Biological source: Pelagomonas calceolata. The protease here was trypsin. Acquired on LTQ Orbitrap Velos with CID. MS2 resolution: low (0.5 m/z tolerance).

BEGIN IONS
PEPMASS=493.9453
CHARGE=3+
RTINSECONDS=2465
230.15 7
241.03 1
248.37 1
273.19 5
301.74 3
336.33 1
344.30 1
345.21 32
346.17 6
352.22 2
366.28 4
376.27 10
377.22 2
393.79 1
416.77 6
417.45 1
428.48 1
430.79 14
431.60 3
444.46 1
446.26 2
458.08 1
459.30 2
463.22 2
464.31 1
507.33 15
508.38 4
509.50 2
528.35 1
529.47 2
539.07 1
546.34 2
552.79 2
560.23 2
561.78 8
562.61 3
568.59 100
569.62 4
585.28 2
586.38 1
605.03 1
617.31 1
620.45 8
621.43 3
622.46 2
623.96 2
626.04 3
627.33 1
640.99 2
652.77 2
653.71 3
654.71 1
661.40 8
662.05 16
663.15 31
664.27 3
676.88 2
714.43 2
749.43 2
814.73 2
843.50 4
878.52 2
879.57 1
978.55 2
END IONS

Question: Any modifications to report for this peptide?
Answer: Yes. The peptide carries the following: a TMT 6/10/11-plex tag on the N-terminus and a TMT 6/10/11-plex tag on K8.

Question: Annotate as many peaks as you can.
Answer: y1 +K(tmt) = 376.27; y2 +M = 507.33; y3 +I = 620.45; y4 +E = 749.43; y7 2+ +TRE = 568.59; b1 +(tmt)-D = 345.21; b3-NH3 = 585.28; b5 2+ or y5-H2O 2+ = 430.79; y1 isotope = 377.22; y2 isotope = 508.38; y3 isotope = 621.43

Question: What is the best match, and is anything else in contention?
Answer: (tmt)-DTREEIMK(tmt) 0.99

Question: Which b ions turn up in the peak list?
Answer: b1.

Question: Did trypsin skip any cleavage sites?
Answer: 1, on the C-terminal side of R3.

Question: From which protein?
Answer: EF-hand domain-containing protein (PECAL_5P08970, A0A8J2SU36), residues 104 to 111.

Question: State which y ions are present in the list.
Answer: y1, y2, y3, y4 and y7.